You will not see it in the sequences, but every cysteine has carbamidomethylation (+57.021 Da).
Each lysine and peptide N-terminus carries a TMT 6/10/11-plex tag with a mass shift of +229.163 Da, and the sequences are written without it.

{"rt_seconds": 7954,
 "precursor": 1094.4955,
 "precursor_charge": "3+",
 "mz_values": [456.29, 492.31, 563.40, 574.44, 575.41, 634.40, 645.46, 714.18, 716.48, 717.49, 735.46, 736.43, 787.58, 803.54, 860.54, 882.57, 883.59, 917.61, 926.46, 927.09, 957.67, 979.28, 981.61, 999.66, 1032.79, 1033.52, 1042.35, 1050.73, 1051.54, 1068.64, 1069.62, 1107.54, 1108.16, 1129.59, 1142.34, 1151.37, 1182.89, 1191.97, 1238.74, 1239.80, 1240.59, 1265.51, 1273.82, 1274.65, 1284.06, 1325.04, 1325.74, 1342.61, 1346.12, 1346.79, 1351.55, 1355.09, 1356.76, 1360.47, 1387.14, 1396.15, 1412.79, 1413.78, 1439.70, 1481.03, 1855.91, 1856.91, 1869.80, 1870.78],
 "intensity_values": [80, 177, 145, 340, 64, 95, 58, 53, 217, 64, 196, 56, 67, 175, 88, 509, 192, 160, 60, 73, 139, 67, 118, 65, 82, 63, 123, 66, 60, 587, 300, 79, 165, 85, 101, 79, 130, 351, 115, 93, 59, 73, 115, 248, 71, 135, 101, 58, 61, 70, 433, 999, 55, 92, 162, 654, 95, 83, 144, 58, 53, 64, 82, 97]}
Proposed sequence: QEGTASGGPDGSCDSSFSSGISVFTAASTER
Confidence: secure
Elemental formula: C131[13C]4H210N37[15N]O55S
Calculated monoisotopic mass: 3280.4629 Da
Explained intensity: 56%
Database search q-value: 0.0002
Protein's organism: Homo sapiens
Explained peaks: 492.31 [y(4)] | 563.40 [y(5)] | 634.40 [y(6)] | 645.46 [b(4)] | 716.48 [b(5)] | 735.46 [y(7)] | 736.43 [y(7) isotope] | 803.54 [b(6)] | 860.54 [b(7)] | 882.57 [y(8)] | 883.59 [y(8) isotope] | 917.61 [b(8)] | 926.46 [b(17)-H2O^2+] | 979.28 [b(18)^2+] | 981.61 [y(9)] | 1068.64 [y(10)] | 1069.62 [y(10) isotope] | 1107.54 [b(21)^2+] | 1129.59 [b(10)] | 1142.34 [b(22)-H2O^2+] | 1151.37 [b(22)^2+] | 1182.89 [y(23)^2+] | 1191.97 [b(23)-H2O^2+] | 1238.74 [y(12)] | 1239.80 [y(12) isotope] | 1273.82 [b(12)] | 1325.04 [b(25)^2+] | 1325.74 [y(13)] | 1351.55 [b(26)-H2O^2+] | 1360.47 [b(26)^2+] | 1412.79 [y(14)] | 1413.78 [y(14) isotope] | 1869.80 [b(17)] | 1870.78 [b(17) isotope]

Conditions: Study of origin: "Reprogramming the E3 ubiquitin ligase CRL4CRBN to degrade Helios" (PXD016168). Sample species: Homo sapiens. Recorded for this sample: run type: fraction series; strain: Jurkat; material: cells; health: T-cell acute lymphoblastic leukemia cell line; time: 4 hours; tmt channels: vehicle (DMSO) x3, ALV1 1 µM, ALV2 1 µM; fraction: 15. Digestion of the proteins employed trypsin. For these measurements the instrument was Orbitrap Fusion Lumos and fragmentation was done by CID. Low-resolution MS/MS; allow 0.5 m/z on fragment masses.